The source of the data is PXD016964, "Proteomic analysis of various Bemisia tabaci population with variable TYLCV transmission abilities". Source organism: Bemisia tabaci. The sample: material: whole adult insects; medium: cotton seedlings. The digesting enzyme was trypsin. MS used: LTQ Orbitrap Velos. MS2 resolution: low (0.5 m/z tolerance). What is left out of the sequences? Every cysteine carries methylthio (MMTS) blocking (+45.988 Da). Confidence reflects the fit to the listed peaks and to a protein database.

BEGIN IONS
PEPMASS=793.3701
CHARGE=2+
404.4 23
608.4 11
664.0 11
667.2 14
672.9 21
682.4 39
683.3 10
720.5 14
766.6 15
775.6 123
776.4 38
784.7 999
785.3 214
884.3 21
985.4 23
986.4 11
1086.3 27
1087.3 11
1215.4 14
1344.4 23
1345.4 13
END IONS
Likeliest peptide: QIEETTSDYDKEK [45%]; alternatively QLEETTSDYDKEK [45%]
I/L variants: identical fragment masses.
Assigned peaks for the leading candidate: y3 (404.4), y11^2 (672.9), y5 (682.4), y5 isotope (683.3), precursor-H2O^2 (784.7), precursor-NH3^2 (785.3), y7 (884.3), y8 (985.4), y8 isotope (986.4), y9 (1086.3), y9 isotope (1087.3), y11 (1344.4), y11 isotope (1345.4)